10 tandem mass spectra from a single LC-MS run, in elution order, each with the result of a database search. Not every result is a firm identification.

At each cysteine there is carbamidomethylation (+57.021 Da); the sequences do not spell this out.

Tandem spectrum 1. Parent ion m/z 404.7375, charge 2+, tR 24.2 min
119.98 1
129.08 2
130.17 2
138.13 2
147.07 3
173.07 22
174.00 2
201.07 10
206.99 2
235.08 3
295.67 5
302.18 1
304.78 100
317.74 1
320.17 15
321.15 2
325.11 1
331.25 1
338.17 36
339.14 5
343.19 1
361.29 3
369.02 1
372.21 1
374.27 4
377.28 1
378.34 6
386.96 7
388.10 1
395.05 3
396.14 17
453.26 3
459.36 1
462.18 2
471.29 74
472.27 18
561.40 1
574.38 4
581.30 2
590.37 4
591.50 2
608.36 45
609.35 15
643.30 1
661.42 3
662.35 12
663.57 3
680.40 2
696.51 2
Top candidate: SLHPGGLK
Estimated confidence: 0.99
Modifications: none | Molecular formula: C36H61N11O10 | Matched intensity: 80% | Backbone bonds with an ion: 5 of 7 | Protein: Large ribosomal subunit protein uL13 (rplM, A0A7V9ZAG4) | Order not fixed by the main ion series: G5-L7
Marked peaks: y(1) 147.07 | y(4) 374.27 | y(5) 471.29 | y(6) 608.36 | y(6)^2 304.78 | y(7)^2 361.29 | b(2) 201.07 | b(3) 338.17 | b(7) 662.35 | y(1)-H2O 129.08 | y(5)-H2O 453.26 | y(6)-H2O 590.37 | b(3)-H2O 320.17 | a(2) 173.07 | y(5) 13C 472.27 | y(6) 13C 609.35

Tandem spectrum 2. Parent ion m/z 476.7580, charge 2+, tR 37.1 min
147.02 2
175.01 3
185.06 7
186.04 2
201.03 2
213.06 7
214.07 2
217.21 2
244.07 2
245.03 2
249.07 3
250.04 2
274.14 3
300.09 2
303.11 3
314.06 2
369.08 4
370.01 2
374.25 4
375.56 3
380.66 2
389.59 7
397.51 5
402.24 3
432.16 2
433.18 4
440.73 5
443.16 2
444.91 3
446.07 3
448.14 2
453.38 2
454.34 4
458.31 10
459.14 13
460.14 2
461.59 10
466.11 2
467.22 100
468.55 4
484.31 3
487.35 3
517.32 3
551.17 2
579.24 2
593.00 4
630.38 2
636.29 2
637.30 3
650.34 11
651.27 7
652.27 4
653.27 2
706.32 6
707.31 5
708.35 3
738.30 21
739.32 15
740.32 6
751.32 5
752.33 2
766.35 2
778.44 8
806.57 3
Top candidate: SSQYIAGVK
Estimated confidence: 0.90
Modifications: none | Molecular formula: C42H69N11O14 | Matched intensity: 7% | Backbone bonds with an ion: 3 of 8 | Protein: Simple sugar transport system substrate-binding protein (HNR31_001034, A0A7V9Z579) | Order not fixed by the main ion series: Q3-Y4, A6-K9
Marked peaks: y(4) 374.25 | y(5) 487.35 | b(2) 175.01 | b(5) 579.24 | b(4)-H2O 448.14 | y(6) or b(6) 650.34

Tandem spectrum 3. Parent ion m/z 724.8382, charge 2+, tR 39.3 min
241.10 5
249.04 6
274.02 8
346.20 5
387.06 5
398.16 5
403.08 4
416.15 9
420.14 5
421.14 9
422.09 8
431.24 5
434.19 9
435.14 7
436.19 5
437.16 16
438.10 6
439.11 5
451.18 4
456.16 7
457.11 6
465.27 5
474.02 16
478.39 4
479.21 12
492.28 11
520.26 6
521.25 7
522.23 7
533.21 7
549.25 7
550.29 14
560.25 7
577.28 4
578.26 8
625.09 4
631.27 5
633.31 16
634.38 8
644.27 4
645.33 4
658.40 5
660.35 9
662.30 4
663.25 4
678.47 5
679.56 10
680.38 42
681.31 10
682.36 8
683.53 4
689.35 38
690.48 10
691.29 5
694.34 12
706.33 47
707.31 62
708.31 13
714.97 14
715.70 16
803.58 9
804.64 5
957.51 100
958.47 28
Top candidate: GTDSMPQTAENVAK
Estimated confidence: 0.65
Marked peaks: y(4) 431.24 | y(5) 560.25 | y(6) 631.27 | y(9) 957.51 | y(9)^2 479.21 | b(3) 274.02 | b(5) 492.28 | b(5)-H2O 474.02 | parent-H2O^2 715.70 | y(9) 13C 958.47

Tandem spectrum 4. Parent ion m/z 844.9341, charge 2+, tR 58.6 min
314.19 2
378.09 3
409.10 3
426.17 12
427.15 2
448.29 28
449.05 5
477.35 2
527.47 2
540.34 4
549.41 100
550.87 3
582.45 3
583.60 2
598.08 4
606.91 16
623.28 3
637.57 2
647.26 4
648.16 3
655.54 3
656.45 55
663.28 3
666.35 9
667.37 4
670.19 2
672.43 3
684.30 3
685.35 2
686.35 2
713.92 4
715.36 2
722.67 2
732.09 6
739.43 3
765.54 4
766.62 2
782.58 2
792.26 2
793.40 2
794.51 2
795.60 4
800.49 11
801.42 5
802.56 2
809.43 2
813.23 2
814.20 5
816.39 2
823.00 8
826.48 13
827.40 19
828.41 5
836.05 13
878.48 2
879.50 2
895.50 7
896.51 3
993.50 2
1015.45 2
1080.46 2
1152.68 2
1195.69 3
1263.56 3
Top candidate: VYDVN(+0.98)SDLVTRPGPR
Estimated confidence: 0.98
Modifications: deamidation on N5 | Molecular formula: C73H117N21O25 | Matched intensity: 64% | Backbone bonds with an ion: 9 of 14 | Protein: Iron complex transport system substrate-binding protein (HNR31_000026, A0A7V9Z3A2) | Order not fixed by the main ion series: S6-D7, V9-T10, P12-R15
Marked peaks: y(4) 426.17 | y(5) 582.45 | y(7) 782.58 | y(8) 895.50 | y(8)^2 448.29 | y(10)^2 549.41 | y(11)^2 606.91 | y(12)^2 656.45 | y(13)^2 713.92 | y(14)^2 795.60 | b(3) 378.09 | b(11) 1263.56 | y(6)-NH3 666.35 | y(7)-NH3 765.54 | y(9)-NH3 993.50 | y(11)-NH3 1195.69 | parent-H2O^2 836.05 | y(4) 13C 427.15 | y(6)-NH3 13C 667.37 | y(7)-NH3 13C 766.62 | y(8) 13C 896.51

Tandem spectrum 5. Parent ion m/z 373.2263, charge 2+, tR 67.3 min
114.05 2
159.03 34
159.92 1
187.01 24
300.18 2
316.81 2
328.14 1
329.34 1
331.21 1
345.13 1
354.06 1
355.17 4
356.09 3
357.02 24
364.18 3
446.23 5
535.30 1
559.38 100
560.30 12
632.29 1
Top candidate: SVLDALK
Estimated confidence: 0.98
Modifications: none | Molecular formula: C33H60N8O11 | Matched intensity: 81% | Backbone bonds with an ion: 3 of 6 | Protein: Glutamyl-tRNA(Gln) amidotransferase subunit A (gatA, A0A7V9ZA08) | Order not fixed by the main ion series: S1-V2, A5-K7
Marked peaks: y(3) 331.21 | y(4) 446.23 | y(5) 559.38 | b(2) 187.01 | b(3) 300.18 | a(2) 159.03 | parent-H2O^2 364.18 | y(5) 13C 560.30

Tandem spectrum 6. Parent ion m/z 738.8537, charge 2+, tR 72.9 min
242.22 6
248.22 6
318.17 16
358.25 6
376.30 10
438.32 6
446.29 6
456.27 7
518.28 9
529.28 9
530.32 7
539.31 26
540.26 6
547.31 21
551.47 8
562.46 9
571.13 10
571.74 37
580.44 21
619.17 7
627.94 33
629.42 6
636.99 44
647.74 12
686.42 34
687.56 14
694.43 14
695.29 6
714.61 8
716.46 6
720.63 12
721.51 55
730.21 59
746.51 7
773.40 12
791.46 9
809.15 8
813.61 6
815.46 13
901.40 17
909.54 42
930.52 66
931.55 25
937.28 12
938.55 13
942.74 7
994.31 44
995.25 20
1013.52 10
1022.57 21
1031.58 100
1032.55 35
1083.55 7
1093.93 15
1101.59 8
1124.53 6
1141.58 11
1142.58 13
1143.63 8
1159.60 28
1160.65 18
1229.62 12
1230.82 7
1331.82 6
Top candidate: GFIQTN(+0.98)EFYQTK
Estimated confidence: 0.99
Modifications: deamidation on N6 | Molecular formula: C68H97N15O22 | Matched intensity: 62% | Backbone bonds with an ion: 9 of 11 | Protein: Dihydrolipoyl dehydrogenase (HNR31_000138, A0A7W0BYF8) | Order not fixed by the main ion series: G1-F2, T11-K12
Marked peaks: y(2) 248.22 | y(3) 376.30 | y(4) 539.31 | y(5) 686.42 | y(6) 815.46 | y(7) 930.52 | y(8) 1031.58 | y(9) 1159.60 | y(9)^2 580.44 | y(10)^2 636.99 | b(3) 318.17 | b(4) 446.29 | b(5) 547.31 | b(7) 791.46 | b(8) 938.55 | b(9) 1101.59 | b(10) 1229.62 | y(3)-H2O 358.25 | y(8)-H2O 1013.52 | y(9)-H2O 1141.58 | y(9)-NH3 1142.58 | y(10)-H2O^2 627.94 | b(5)-H2O 529.28 | b(7)-H2O 773.40 | b(9)-H2O 1083.55 | parent-H2O^2 730.21 | y(4) 13C 540.26 | y(5) 13C 687.56 | y(7) 13C 931.55 | y(8) 13C 1032.55 | y(9)-NH3 13C 1143.63 | y(9) 13C 1160.65 | b(10) 13C 1230.82

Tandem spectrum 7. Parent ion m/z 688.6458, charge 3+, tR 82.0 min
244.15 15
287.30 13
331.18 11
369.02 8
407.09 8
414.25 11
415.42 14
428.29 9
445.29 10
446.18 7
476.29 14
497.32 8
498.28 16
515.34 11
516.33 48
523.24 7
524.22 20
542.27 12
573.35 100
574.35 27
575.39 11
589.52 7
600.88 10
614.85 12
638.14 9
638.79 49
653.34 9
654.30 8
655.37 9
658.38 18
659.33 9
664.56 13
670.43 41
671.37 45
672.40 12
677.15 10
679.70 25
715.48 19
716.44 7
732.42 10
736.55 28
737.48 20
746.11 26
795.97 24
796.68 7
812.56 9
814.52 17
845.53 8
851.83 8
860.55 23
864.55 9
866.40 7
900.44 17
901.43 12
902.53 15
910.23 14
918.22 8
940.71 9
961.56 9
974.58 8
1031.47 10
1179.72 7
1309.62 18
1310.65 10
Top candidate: EDVESLEHMEQYPGFPR picked at isotope +1
Estimated confidence: 0.99
Modifications: none | Molecular formula: C90H131N23O31S | Matched intensity: 32% | Backbone bonds with an ion: 8 of 16 | Protein: methylmalonyl-CoA mutase (HNR31_000134, A0A7V9Z3H5) | Order not fixed by the main ion series: E1-D2, S5-M9, G14-R17
Marked peaks: y(4) 476.29 | y(5) 573.35 | y(5)^2 287.30 | y(6) 736.55 | y(6)^2 369.02 | y(7) 864.55 | y(8)^2 497.32 | y(13)^2 795.97 | y(14)^2 860.55 | y(15)^2 910.23 | b(11)^2 664.56 | b(12)^2 746.11 | b(5)-H2O 542.27 | b(6)-H2O or b(11)-H2O^2 655.37 | y(5) 13C 574.35

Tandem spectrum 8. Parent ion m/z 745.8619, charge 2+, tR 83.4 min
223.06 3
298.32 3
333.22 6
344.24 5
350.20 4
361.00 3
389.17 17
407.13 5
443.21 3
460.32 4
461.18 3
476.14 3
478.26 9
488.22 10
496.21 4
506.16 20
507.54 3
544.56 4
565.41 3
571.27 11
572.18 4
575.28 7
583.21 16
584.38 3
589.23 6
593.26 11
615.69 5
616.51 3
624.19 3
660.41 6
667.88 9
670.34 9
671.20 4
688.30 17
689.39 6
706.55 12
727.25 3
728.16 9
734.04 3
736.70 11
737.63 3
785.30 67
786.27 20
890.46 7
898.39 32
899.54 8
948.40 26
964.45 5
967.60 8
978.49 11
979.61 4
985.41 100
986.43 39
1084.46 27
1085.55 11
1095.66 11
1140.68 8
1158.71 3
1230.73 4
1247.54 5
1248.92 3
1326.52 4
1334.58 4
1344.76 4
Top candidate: GVSYVSIN(+0.98)SSYWK
Estimated confidence: 0.98
Modifications: deamidation on N8 | Molecular formula: C69H99N15O22 | Matched intensity: 74% | Backbone bonds with an ion: 10 of 12 | Protein: Peptidoglycan endopeptidase LytE (HNR31_002830, A0A7V9Z8J9) | Order not fixed by the main ion series: G1-V2, W12-K13
Marked peaks: y(2) 333.22 | y(3) 496.21 | y(4) 583.21 | y(5) 670.34 | y(6) 785.30 | y(7) 898.39 | y(8) 985.41 | y(9) 1084.46 | y(10) 1247.54 | y(11) 1334.58 | y(11)^2 667.88 | b(4) 407.13 | b(5) 506.16 | b(6) 593.26 | b(4)-H2O 389.17 | b(5)-H2O 488.22 | b(6)-H2O 575.28 | b(7)-H2O 688.30 | b(9)-H2O 890.46 | b(10)-NH3 978.49 | b(12)-H2O 1326.52 | a(5) 478.26 | parent-H2O^2 736.70 | y(4) 13C 584.38 | y(5) 13C 671.20 | b(7)-H2O 13C 689.39 | y(6) 13C 786.27 | y(7) 13C 899.54 | b(10)-NH3 13C 979.61 | y(8) 13C 986.43 | y(9) 13C 1085.55

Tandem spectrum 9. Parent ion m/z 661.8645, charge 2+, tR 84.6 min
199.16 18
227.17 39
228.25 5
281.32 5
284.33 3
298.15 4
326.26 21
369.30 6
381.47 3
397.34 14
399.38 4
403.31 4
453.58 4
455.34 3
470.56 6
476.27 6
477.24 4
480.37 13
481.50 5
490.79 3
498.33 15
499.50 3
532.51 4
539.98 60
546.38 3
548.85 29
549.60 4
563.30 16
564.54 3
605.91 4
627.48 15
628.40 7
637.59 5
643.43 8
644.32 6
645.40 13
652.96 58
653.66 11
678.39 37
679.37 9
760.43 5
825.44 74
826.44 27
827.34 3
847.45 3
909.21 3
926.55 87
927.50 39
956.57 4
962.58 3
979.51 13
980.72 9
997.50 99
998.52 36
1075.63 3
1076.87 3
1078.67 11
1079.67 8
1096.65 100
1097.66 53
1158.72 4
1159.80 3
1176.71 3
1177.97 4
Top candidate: LLVATFDSDLTK
Estimated confidence: 0.99
Modifications: none | Molecular formula: C60H99N13O20 | Matched intensity: 88% | Backbone bonds with an ion: 10 of 11 | Protein: Triacylglycerol esterase/lipase EstA (Alpha/beta hydrolase family) (HNR31_000822, A0A7V9Z4R9) | Order not fixed by the main ion series: none
Marked peaks: y(4) 476.27 | y(5) 563.30 | y(6) 678.39 | y(7) 825.44 | y(8) 926.55 | y(9) 997.50 | y(10) 1096.65 | y(10)^2 548.85 | b(2) 227.17 | b(3) 326.26 | b(4) 397.34 | b(5) 498.33 | b(6) 645.40 | b(7) 760.43 | b(8) 847.45 | b(9) 962.58 | b(10) 1075.63 | b(11) 1176.71 | y(5)-NH3 546.38 | y(9)-H2O 979.51 | y(10)-H2O^2 539.98 | b(5)-H2O 480.37 | b(6)-H2O 627.48 | b(11)-H2O 1158.72 | a(2) 199.16 | a(4) 369.30 | parent-H2O^2 652.96 | parent-NH3^2 653.66 | b(5)-H2O 13C 481.50 | b(5) 13C 499.50 | b(6)-H2O 13C 628.40 | y(6) 13C 679.37 | y(7) 13C 826.44 | y(8) 13C 927.50 | y(9) 13C 998.52 | y(10) 13C 1097.66 | b(11)-H2O 13C 1159.80

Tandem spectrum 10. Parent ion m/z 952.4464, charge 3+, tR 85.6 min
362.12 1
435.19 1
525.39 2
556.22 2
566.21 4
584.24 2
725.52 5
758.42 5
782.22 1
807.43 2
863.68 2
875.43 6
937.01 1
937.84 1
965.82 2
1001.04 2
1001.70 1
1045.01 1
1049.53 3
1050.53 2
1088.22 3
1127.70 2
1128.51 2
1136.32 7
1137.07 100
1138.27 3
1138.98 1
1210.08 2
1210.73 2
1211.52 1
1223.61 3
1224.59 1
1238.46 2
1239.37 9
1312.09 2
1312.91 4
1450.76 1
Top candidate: MTFGFPSSAGFYLPTSN(+0.98)GSVTQHQHR
Estimated confidence: 0.75
Marked peaks: y(9) 1049.53 | y(9)^2 525.39 | y(13)^2 725.52 | y(15)^2 863.68 | y(17)^2 965.82 | y(20)^2 1088.22 | y(21)^3 758.42 | y(22)^2 1210.08 | y(23)^2 1238.46 | y(24)^3 875.43 | b(5) 584.24 | y(21)-H2O^2 1127.70 | b(5)-H2O 566.21 | y(9) 13C 1050.53

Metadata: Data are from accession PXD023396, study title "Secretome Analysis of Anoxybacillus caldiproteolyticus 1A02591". The sample derives from Thermaerobacillus caldiproteolyticus. The sample: strain: 1A02591; material: culture supernatant (secretome); medium: casein medium (0.3% casein, 0.2% yeast extract, artificial seawater, pH 7.5); time: 12 h growth at 55°C; extract: TCA/acetone precipitated proteins, trypsin digest; genome: JAEILW000000000. The proteins were cleaved with trypsin. How were the spectra acquired? On LTQ Orbitrap Elite, using CID. Fragment tolerance: 0.5 m/z.